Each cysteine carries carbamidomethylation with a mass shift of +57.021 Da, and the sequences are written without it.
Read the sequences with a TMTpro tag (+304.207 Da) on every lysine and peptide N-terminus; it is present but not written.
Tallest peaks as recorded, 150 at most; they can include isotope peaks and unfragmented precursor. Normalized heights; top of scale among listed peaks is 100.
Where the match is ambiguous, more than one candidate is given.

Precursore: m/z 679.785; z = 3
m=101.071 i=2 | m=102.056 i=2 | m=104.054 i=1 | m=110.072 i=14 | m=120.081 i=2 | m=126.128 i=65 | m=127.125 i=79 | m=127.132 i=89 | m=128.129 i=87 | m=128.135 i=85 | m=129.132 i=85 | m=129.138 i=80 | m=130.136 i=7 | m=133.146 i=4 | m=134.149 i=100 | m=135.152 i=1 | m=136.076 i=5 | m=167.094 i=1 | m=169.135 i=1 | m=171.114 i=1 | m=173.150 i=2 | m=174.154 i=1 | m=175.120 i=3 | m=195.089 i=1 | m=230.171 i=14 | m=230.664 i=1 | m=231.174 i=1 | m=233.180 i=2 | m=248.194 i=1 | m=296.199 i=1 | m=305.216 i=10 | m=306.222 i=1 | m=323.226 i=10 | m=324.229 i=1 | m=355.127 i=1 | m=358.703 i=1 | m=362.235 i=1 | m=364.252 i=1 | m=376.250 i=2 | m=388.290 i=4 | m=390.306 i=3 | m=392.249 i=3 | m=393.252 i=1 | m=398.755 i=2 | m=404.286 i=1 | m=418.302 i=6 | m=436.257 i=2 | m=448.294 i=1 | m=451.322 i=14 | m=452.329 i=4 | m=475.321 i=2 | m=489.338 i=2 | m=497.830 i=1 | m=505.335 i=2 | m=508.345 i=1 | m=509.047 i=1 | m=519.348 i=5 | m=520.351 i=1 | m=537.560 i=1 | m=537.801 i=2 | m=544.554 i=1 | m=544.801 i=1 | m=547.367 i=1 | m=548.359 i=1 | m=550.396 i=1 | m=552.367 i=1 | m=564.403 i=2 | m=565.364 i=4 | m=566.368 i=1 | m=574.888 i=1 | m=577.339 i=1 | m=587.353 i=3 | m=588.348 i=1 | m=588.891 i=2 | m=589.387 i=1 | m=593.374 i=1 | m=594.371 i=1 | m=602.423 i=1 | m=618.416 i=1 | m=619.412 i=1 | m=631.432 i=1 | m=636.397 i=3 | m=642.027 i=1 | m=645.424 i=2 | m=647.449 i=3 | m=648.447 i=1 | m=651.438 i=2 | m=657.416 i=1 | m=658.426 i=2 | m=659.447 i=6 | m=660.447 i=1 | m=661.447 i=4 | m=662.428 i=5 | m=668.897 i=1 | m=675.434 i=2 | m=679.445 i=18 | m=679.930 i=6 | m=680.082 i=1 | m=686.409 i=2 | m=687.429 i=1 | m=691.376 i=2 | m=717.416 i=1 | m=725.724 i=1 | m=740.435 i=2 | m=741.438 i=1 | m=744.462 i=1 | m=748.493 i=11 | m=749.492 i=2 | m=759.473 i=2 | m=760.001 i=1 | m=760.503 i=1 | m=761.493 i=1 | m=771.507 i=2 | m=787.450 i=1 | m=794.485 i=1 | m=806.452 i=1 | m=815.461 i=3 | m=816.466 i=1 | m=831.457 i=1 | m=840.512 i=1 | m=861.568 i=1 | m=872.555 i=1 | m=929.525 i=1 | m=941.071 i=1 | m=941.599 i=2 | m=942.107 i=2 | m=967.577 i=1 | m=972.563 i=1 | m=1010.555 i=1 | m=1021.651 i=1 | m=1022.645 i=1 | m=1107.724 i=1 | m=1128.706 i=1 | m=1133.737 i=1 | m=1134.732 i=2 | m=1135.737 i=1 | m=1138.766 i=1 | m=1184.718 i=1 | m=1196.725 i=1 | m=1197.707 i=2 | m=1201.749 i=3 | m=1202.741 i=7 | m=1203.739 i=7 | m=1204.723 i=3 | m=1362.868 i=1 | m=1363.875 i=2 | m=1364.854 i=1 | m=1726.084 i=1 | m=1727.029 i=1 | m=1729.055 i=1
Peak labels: 101.071: imm. Q | 126.128: reporter | 127.125: reporter | 127.132: reporter | 128.129: reporter | 128.135: reporter | 129.132: reporter | 129.138: reporter | 130.136: reporter | 133.146: reporter | 134.149: reporter | 135.152: reporter | 305.216: intact tag | 306.222: intact tag M+1 | 390.306: a1 | 418.302: b1 | 451.322: y1 | 452.329: y1 M+1 | 519.348: b2 | 520.351: b2 M+1 | 564.403: y2 | 588.891: b5^2 | 645.424: b6^2 | 647.449: y6^2 | 651.438: y3 | 658.426: internal PQK | 744.462: b4 | 748.493: y4 | 749.492: y4 M+1 | 759.473: internal TPQK | 760.001: y8^2 | 760.503: y8^2 M+1 | 771.507: internal PQKL | 861.568: y5
Possible peptides:
1) ITPQKLPSLK	0.99
Mods: only the fixed ones
Elemental formula: C76[13C]21H168N16[15N]6O23
Theoretical neutral mass: 2036.3179 Da
Share of listed intensity explained: 76%
Bond coverage: 8 of 9
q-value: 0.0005
Species: Mus musculus
Precursor neutral mass: 2036.333 Da
Residues whose order the peaks leave open: P3-Q4

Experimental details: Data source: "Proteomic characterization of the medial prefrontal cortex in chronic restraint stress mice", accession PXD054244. The sample analysed here came from Mus musculus. Sample details: material: medial prefrontal cortex. Proteolytic enzyme: trypsin. The experiment used Orbitrap Fusion Lumos as its mass spectrometer.